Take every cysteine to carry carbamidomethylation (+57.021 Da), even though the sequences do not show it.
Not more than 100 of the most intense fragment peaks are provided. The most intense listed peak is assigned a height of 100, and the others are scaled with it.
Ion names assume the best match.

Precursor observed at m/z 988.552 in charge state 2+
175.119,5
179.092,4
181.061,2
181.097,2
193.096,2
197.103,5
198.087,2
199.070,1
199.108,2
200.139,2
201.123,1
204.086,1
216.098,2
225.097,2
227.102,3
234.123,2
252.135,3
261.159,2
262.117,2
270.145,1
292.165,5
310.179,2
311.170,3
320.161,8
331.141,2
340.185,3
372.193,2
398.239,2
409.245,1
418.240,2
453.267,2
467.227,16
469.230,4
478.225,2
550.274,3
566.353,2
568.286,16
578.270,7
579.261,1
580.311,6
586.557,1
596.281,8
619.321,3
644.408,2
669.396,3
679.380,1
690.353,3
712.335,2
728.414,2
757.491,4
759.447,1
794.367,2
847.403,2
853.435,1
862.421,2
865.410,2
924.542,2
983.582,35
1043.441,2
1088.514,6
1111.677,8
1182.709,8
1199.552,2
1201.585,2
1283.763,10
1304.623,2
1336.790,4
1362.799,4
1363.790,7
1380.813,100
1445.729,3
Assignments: 175.119 y(1), 418.240 y(4), 644.408 y(6), 757.491 y(7), 983.582 y(9), 1111.677 y(10), 1182.709 y(11), 1283.763 y(12), 1380.813 y(13), 759.447 y(14)(2+), 372.193 b(3), 596.281 b(5), 865.410 b(8), 1362.799 y(13)-H2O, 1363.790 y(13)-NH3, 578.270 b(5)-H2O, 579.261 b(5)-NH3, 847.403 b(8)-H2O, 1201.585 b(11)-H2O, 568.286 a(5), 181.097 internal-PT-H2O, 197.103 internal-SH-CO, 199.108 internal-PT, 200.139 internal-AK, 201.123 internal-LS, 225.097 internal-SH, 227.102 internal-PE, 252.135 internal-PTA-H2O, 261.159 internal-FL, 270.145 internal-PTA, 340.185 internal-PEI, 398.239 internal-PTAK, 453.267 internal-PEIL, 566.353 internal-PEILI
First choice: (pyro)-QFLSHPTAKPEILIATAR
Posterior probability: 99%
Not ruled out: none in contention
Modifications: cyclisation to pyroglutamate on the N-terminus
Bond coverage: 11 of 17
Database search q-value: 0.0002
Residues whose order the peaks leave open: Q1-L3, P10-E11, A15-A17

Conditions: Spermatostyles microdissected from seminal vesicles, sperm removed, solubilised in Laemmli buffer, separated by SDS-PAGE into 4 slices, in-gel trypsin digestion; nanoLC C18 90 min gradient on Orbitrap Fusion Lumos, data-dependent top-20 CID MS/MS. The sample: organism: Cuerna striata; material: spermatostyles (pooled from several males); extract: SDS-PAGE gel slice, in-gel tryptic digest; fraction: gel slice 4. The digesting enzyme was trypsin. The mass spectrometer was Orbitrap Fusion Lumos.